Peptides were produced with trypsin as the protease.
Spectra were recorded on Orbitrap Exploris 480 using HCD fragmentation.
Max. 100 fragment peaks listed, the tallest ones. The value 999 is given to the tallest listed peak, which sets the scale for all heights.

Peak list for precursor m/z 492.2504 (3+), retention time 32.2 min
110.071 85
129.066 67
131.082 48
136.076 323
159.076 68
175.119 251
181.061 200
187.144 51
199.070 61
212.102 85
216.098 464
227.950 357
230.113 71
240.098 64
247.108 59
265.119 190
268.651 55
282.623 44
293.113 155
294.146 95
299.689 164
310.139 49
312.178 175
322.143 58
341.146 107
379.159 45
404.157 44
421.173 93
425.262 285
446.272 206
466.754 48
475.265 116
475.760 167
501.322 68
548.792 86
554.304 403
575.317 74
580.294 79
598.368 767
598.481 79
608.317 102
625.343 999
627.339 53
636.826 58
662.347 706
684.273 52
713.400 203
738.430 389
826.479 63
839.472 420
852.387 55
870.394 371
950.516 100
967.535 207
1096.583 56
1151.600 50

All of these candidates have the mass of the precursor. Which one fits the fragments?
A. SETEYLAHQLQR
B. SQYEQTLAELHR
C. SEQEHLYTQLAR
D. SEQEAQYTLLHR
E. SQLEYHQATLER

The answer is SQYEQTLAELHR, option B. Matched b and y ion counts: 1 for A, 12 for B, 1 for C, 3 for D and 2 for E.

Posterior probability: 0.99
Peak assignments:
625.34: y5
216.10: b2
839.47: y7
554.30: y4
738.43: y6
136.08: Y immonium
425.26: y3
175.12: y1
967.54: y8
265.12: internal-YE-CO
312.18: y2
475.76: y8-NH3 2+
293.11: internal-YE
475.27: y8-H2O 2+
608.32: y5-NH3
950.52: y8-NH3
421.17: internal-QYE
548.79: y9 2+
212.10: internal-QT-H2O
110.07: H immonium
230.11: internal-QT
199.07: b2-NH3
1096.58: y9
268.65: y4-H2O 2+
379.16: b3